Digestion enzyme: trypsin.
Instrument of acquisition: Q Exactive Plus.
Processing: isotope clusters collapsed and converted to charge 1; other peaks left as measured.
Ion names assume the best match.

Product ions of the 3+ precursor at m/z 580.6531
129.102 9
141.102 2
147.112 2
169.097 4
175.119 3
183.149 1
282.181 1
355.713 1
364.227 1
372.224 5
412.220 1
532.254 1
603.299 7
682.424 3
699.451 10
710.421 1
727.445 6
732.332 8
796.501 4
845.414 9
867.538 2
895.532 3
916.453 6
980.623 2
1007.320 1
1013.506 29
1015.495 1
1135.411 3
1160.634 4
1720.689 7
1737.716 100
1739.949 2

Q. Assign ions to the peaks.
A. 147.112 = y1; 372.224 = y3; 532.254 = y4; 732.332 = y6; 845.414 = y7; 916.453 = y8; 1013.506 = y9; 727.445 = b7; 364.227 = b7 2+; 895.532 = b9; 129.102 = y1-H2O; 282.181 = b3-NH3; 141.102 = b3-H2O 2+; 710.421 = b7-NH3; 355.713 = b7-NH3 2+; 699.451 = a7; 867.538 = a9; 1739.949 = prec

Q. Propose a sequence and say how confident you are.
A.
- KVAKSNVPALEAC[+57.0215]PQK, 0.99